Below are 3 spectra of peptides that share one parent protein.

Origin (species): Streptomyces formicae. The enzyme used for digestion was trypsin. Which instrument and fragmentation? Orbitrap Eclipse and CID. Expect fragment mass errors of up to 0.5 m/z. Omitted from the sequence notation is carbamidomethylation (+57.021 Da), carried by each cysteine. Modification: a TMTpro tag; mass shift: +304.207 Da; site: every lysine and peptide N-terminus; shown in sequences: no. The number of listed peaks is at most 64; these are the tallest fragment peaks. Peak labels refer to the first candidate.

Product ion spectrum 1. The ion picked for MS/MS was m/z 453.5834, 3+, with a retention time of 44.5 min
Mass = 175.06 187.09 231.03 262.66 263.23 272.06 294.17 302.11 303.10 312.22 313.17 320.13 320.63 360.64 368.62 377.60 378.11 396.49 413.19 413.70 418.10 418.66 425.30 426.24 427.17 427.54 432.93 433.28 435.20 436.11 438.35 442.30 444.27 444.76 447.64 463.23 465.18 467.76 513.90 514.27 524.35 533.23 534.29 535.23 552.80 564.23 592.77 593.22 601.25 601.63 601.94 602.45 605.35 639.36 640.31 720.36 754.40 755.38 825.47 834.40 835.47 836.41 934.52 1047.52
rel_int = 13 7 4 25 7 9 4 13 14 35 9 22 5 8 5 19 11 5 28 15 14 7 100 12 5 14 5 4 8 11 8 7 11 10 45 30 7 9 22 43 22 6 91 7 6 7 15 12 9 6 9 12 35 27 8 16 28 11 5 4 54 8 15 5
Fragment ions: {"y1": 175.06, "y4(2+)": 262.66, "y2-18": 294.17, "y2": 312.22, "y5(2+)": 320.13, "b5(2+)": 360.64, "y6(2+)": 377.60, "y7(2+)": 413.19, "b6(2+)": 418.10, "y3": 425.30, "y3 iso1": 426.24, "a2": 435.20, "p-18(3+)": 447.64, "b2": 463.23, "b7(2+)": 467.76, "y4": 524.35, "b3": 534.29, "b3 iso1": 535.23, "b9(2+)": 592.77, "b4": 605.35, "y5": 639.36, "y5 iso1": 640.31, "b5": 720.36, "y6": 754.40, "y6 iso1": 755.38, "y7": 825.47, "b6": 835.47, "b6 iso1": 836.41, "b7": 934.52, "b8": 1047.52}
Ranked matches:
#1 SAAADDVLHR	0.99

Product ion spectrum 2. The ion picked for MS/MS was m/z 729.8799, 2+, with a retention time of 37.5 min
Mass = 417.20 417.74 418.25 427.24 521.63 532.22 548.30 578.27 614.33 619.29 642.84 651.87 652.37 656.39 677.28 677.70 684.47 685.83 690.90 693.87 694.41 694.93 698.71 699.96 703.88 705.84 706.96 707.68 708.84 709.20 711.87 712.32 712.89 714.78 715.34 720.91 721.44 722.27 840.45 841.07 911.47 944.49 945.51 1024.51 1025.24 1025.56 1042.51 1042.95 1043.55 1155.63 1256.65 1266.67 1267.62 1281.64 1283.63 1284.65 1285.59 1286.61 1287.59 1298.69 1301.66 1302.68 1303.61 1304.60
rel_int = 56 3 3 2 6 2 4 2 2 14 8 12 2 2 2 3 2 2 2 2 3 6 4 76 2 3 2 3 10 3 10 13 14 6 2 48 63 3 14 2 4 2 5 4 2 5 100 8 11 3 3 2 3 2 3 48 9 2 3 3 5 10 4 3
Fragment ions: {"y3": 417.20, "b2": 548.30, "y5": 619.29, "b3-17": 694.41, "p-18(2+)": 720.91, "b4": 840.45, "y7": 911.47, "b6-18": 1024.51, "b6-17": 1025.56, "b6": 1042.51, "b7": 1155.63, "a8": 1256.65, "b8-18": 1266.67, "b8-17": 1267.62, "b8": 1284.65, "b8 iso1": 1285.59}
Ranked matches:
#1 SRYESDIER	0.99

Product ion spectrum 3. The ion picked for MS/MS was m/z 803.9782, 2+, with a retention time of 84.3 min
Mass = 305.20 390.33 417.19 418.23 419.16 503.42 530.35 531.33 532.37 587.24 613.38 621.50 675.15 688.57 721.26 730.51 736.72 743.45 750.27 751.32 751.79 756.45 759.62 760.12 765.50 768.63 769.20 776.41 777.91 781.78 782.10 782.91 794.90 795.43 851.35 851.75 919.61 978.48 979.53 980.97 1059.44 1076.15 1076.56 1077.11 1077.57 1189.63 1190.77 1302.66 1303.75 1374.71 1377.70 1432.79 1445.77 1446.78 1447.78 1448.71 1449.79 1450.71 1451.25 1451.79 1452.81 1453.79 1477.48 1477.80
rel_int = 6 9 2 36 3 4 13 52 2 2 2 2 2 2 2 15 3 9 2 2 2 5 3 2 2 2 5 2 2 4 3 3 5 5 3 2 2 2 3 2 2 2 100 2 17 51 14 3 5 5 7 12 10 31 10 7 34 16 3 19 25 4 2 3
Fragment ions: {"a1": 390.33, "y3": 417.19, "b1": 418.23, "b1 iso1": 419.16, "a2": 503.42, "y4": 530.35, "b2": 531.33, "b2 iso1": 532.37, "y5": 587.24, "b4": 756.45, "p-18(2+)": 794.90, "y7": 851.35, "b5": 919.61, "y8": 979.53, "y9": 1076.56, "y10": 1189.63, "y10 iso1": 1190.77, "b9": 1303.75, "b10": 1432.79}
Ranked matches:
#1 LLPQYTGLIER	0.99

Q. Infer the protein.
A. Putative secreted protein (KY5_2805, A0A291Q8M6).

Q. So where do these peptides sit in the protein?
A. SAAADDVLHR (111-120), SRYESDIER (158-166), LLPQYTGLIER (194-204).

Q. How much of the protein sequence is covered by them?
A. 6% (30 of 505 residues).